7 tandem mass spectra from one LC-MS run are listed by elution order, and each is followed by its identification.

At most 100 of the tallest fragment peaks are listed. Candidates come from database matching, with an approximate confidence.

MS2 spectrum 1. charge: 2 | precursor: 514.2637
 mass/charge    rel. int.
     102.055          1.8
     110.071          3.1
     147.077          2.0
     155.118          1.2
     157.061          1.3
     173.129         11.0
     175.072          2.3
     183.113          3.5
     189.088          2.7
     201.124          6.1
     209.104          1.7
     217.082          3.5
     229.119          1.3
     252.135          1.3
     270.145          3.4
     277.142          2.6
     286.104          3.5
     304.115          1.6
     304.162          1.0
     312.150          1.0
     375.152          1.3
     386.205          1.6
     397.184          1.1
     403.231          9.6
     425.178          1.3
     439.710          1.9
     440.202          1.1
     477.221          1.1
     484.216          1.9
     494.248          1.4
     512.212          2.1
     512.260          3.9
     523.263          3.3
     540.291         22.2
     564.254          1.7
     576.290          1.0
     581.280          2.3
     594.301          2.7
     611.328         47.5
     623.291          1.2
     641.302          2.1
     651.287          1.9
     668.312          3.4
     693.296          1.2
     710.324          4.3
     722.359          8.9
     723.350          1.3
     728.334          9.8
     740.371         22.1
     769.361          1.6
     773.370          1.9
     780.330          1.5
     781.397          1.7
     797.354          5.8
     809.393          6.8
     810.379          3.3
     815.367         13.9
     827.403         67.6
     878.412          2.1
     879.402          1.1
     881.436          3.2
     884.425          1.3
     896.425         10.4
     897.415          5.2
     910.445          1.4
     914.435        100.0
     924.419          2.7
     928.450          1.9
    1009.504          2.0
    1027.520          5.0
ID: ISSEAHREV (0.99)
Matched intensity: 81%
Explained peaks:
mz,ion
403.23,y3
540.29,y4
611.33,y5
740.37,y6
827.40,y7
914.44,y8
201.12,b2
781.40,b7
910.45,b8
229.12,y2-H2O
386.21,y3-NH3
523.26,y4-NH3
594.30,y5-NH3
722.36,y6-H2O
723.35,y6-NH3
809.39,y7-H2O
810.38,y7-NH3
896.43,y8-H2O
897.42,y8-NH3
183.11,b2-H2O
270.15,b3-H2O
173.13,a2
1027.52,prec
147.08,SS-CO internal
157.06,SS-H2O internal
175.07,SS internal
189.09,SE-CO internal
209.10,AH internal
217.08,SE internal
286.10,SSE-H2O internal
304.12,SSE internal
375.15,SSEA internal
425.18,SEAH internal
494.25,EAHR internal
102.06,immonium E
110.07,immonium H

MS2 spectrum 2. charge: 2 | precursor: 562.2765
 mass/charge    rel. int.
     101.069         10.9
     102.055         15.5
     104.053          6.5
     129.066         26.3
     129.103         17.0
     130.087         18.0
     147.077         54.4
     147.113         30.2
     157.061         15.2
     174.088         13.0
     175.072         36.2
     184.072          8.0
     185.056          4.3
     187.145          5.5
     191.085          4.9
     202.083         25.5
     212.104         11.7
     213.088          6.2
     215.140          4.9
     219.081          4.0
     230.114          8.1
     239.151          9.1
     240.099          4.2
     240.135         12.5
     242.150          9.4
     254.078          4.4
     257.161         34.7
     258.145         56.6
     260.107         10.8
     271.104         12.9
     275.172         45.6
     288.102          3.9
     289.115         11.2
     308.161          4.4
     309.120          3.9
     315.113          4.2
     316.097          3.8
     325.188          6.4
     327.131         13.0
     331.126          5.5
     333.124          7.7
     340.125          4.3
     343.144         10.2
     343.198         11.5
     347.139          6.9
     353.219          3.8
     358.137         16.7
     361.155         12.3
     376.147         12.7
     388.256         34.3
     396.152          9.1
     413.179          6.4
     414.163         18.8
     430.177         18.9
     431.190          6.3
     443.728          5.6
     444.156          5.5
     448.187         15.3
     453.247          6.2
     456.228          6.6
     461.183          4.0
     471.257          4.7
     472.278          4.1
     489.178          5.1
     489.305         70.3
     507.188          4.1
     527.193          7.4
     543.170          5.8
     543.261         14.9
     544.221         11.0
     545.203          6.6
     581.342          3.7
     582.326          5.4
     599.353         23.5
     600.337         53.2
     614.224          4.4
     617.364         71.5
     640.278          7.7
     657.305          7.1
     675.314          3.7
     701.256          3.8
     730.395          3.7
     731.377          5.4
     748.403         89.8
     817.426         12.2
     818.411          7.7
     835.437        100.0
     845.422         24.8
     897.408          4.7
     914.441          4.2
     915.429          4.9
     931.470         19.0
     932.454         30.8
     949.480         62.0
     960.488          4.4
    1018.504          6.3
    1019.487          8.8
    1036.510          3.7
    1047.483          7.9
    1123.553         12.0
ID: SSNSMQTIQK (0.99)
Matched intensity: 76%
Explained peaks:
mz,ion
147.11,y1
275.17,y2
388.26,y3
489.31,y4
617.36,y5
748.40,y6
835.44,y7
949.48,y8
1036.51,y9
175.07,b2
289.12,b3
376.15,b4
507.19,b5
129.10,y1-H2O
130.09,y1-NH3
257.16,y2-H2O
258.15,y2-NH3
472.28,y4-NH3
599.35,y5-H2O
600.34,y5-NH3
730.40,y6-H2O
731.38,y6-NH3
817.43,y7-H2O
818.41,y7-NH3
931.47,y8-H2O
932.45,y8-NH3
1018.50,y9-H2O
1019.49,y9-NH3
157.06,b2-H2O
271.10,b3-H2O
358.14,b4-H2O
489.18,b5-H2O
147.08,a2
174.09,SN-CO internal
184.07,SN-H2O internal
187.15,TI-CO internal
191.09,SM-CO internal
202.08,SN internal
212.10,QT-H2O internal
215.14,TI internal
219.08,SM internal
230.11,QT internal
242.15,IQ internal
260.11,MQ internal
315.11,NSM-H2O internal
325.19,QTI-H2O internal
333.12,NSM internal
343.14,MQT-H2O internal
343.20,QTI internal
347.14,SMQ internal
361.16,MQT internal
448.19,SMQT internal
461.18,NSMQ internal
471.26,QTIQ internal
104.05,immonium M

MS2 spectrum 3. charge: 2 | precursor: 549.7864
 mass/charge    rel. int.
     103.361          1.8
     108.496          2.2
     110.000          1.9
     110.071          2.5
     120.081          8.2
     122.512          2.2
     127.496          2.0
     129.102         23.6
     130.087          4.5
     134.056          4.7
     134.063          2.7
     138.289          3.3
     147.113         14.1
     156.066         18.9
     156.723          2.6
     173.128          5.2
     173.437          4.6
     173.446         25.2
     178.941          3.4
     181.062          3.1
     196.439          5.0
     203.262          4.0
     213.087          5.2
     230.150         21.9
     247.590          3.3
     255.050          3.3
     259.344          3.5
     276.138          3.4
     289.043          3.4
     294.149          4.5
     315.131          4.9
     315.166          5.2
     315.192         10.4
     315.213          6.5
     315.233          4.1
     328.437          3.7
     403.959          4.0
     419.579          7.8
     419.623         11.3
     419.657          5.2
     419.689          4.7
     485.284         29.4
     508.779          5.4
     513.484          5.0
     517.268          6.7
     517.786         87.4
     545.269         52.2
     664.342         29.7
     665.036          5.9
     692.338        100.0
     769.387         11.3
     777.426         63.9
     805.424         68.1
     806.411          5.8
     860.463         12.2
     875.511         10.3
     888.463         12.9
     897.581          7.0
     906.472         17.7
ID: RTSAEFLM[Oxidation]K (0.98)
Matched intensity: 62%
Explained peaks:
mz,ion
147.11,y1
294.15,y2
545.27,b5
692.34,b6
805.42,b7
129.10,y1-H2O
130.09,y1-NH3
230.15,y2-CH4SO
276.14,y2-H2O
888.46,b8-CH4SO
664.34,a6
777.43,a7
517.79,prec-CH4SO++
120.08,immonium F

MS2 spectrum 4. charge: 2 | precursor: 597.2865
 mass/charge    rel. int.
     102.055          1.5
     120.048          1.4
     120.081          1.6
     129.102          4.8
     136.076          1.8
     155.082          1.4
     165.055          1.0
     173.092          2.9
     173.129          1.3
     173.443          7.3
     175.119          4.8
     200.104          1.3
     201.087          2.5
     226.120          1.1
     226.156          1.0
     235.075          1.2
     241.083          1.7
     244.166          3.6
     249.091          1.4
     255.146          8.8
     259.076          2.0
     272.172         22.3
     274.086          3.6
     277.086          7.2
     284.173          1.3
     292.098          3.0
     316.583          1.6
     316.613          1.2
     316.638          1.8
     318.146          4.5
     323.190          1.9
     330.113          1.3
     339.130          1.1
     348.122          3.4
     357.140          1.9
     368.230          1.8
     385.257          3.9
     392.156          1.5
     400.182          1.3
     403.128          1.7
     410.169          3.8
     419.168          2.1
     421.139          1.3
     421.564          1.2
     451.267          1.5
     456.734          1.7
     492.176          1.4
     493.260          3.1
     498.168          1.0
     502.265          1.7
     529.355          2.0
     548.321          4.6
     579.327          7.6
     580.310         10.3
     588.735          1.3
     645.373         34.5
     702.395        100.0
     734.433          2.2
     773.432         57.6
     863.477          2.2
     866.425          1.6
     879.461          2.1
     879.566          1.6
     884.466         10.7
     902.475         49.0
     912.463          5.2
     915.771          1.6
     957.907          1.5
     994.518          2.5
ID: GSM[Oxidation]EAGPYLPR (0.99)
Matched intensity: 79%
Explained peaks:
mz,ion
175.12,y1
272.17,y2
385.26,y3
548.32,y4
645.37,y5
323.19,y5++
702.40,y6
773.43,y7
902.48,y8
292.10,b3
421.14,b4
492.18,b5
255.15,y2-NH3
368.23,y3-NH3
884.47,y8-H2O
274.09,b3-H2O
357.14,b4-CH4SO
403.13,b4-H2O
155.08,GP internal
173.09,EA-CO internal
201.09,EA internal
226.12,AGP internal
235.08,SM[Oxidation] internal
249.09,M[Oxidation]E-CO internal
259.08,M[Oxidation]E-H2O internal
277.09,M[Oxidation]E internal
318.15,GPY internal
330.11,M[Oxidation]EA-H2O internal
348.12,M[Oxidation]EA internal
102.06,immonium E
136.08,immonium Y

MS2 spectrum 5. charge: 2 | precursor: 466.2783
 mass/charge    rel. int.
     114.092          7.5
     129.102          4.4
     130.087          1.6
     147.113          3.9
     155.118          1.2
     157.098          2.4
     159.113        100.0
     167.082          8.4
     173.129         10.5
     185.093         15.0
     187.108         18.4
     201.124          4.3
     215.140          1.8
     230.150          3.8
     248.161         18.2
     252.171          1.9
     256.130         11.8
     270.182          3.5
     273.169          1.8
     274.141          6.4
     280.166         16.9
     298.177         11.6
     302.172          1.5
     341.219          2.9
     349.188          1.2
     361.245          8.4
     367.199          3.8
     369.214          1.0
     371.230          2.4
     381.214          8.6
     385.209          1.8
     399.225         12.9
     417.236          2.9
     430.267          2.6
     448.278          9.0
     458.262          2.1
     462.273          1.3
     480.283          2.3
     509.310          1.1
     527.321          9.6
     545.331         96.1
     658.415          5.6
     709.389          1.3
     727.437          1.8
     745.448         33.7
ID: SVSIPSITK (0.99)
Matched intensity: 91%
Explained peaks:
mz,ion
147.11,y1
248.16,y2
361.25,y3
448.28,y4
545.33,y5
273.17,y5++
658.42,y6
745.45,y7
187.11,b2
274.14,b3
129.10,y1-H2O
130.09,y1-NH3
230.15,y2-H2O
430.27,y4-H2O
527.32,y5-H2O
727.44,y7-H2O
256.13,b3-H2O
369.21,b4-H2O
159.11,a2
157.10,PS-CO internal
167.08,PS-H2O internal
173.13,SI-CO internal
185.09,PS internal
201.12,SI internal
215.14,IT internal
280.17,SIP-H2O internal
298.18,SIP internal
302.17,SIT internal
385.21,SIPS internal
399.23,PSIT internal

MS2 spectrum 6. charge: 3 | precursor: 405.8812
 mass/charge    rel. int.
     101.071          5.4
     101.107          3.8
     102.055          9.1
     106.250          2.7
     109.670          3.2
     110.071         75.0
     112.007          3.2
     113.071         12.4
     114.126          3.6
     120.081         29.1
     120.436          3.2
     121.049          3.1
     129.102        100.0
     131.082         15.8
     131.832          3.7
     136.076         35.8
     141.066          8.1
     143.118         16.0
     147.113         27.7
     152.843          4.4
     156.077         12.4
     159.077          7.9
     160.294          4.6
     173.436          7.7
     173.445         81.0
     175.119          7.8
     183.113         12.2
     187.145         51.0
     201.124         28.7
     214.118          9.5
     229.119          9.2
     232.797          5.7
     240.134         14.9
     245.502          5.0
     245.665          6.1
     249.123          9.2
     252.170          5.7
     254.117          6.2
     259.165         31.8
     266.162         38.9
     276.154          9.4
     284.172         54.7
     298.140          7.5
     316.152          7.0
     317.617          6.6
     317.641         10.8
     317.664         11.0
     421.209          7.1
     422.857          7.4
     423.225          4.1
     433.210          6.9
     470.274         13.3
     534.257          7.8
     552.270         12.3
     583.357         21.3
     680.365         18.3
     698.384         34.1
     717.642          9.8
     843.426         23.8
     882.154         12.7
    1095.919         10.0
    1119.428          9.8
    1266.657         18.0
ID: GTTIYKEFEK (0.99)
Matched intensity: 30%
Explained peaks:
mz,ion
147.11,y1
276.15,y2
423.23,y3
552.27,y4
680.37,y5
843.43,y6
159.08,b2
129.10,y1-H2O
534.26,y4-H2O
141.07,b2-H2O
131.08,a2
101.11,immonium K
102.06,immonium E
120.08,immonium F
136.08,immonium Y

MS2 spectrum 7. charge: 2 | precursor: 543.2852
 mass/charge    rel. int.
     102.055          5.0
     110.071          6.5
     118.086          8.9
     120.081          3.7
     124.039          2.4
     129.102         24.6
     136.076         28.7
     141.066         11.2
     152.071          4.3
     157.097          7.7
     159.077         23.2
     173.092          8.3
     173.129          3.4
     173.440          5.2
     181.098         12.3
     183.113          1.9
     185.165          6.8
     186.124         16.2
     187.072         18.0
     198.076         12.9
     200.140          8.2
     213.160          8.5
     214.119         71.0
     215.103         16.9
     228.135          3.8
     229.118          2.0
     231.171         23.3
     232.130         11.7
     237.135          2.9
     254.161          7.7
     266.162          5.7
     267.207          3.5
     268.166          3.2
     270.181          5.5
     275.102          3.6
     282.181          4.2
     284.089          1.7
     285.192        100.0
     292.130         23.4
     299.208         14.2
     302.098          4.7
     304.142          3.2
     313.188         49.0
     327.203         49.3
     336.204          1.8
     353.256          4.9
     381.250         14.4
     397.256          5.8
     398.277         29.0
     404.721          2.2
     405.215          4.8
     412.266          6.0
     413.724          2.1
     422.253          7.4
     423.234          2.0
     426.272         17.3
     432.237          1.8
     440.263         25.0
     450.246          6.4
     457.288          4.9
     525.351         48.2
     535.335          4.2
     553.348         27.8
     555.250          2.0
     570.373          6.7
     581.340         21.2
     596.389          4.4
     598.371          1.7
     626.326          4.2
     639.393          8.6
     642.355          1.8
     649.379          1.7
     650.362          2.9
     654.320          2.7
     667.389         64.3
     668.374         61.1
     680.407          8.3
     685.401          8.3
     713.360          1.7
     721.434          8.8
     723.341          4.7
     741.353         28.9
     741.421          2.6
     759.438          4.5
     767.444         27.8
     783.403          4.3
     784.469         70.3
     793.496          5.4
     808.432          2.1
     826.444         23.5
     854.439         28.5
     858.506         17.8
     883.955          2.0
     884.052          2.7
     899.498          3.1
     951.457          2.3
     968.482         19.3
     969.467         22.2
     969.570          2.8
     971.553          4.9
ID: GEDPRVSINV (0.99)
Matched intensity: 41%
Explained peaks:
mz,ion
118.09,y1
232.13,y2
784.47,y7
899.50,y8
450.25,y8++
187.07,b2
302.10,b3
555.25,b5
654.32,b6
741.35,b7
854.44,b8
968.48,b9
214.12,y2-H2O
215.10,y2-NH3
327.20,y3-H2O
767.44,y7-NH3
284.09,b3-H2O
723.34,b7-H2O
951.46,b9-NH3
159.08,a2
626.33,a6
713.36,a7
826.44,a8
440.26,PRVS internal
553.35,PRVSI internal
667.39,PRVSIN internal
102.06,immonium E

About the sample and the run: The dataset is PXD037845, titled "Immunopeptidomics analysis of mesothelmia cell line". Origin (species): Homo sapiens. The spectra come from peptides that were not subjected to protease digestion. Analysis was carried out on Orbitrap Fusion.